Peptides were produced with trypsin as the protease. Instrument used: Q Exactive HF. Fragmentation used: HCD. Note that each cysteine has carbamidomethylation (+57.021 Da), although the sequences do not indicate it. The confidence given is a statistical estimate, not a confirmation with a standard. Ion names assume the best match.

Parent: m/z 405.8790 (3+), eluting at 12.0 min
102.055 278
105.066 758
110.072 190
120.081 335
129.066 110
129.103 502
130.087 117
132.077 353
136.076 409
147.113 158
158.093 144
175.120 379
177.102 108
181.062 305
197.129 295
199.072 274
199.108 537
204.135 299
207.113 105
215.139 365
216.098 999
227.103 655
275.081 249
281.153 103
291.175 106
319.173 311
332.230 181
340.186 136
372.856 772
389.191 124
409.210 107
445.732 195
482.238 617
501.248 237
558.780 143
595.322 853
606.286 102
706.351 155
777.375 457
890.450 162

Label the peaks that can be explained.
* 147.113 = y1 +K
* 204.135 = y2 +G
* 332.230 = y3 +K
* 281.153 = y5++ +ND
* 777.375 = y7 +SE
* 389.191 = y7++
* 445.732 = y8++ +I
* 558.780 = y10++ +PE
* 372.856 = y10+++
* 197.129 = b2 +VP
* 129.103 = y1-H2O
* 130.087 = y1-NH3
* 501.248 = y9-H2O++
* 102.055 = immonium E

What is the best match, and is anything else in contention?
VPEISENDKGK
Match confidence: near certain, 99%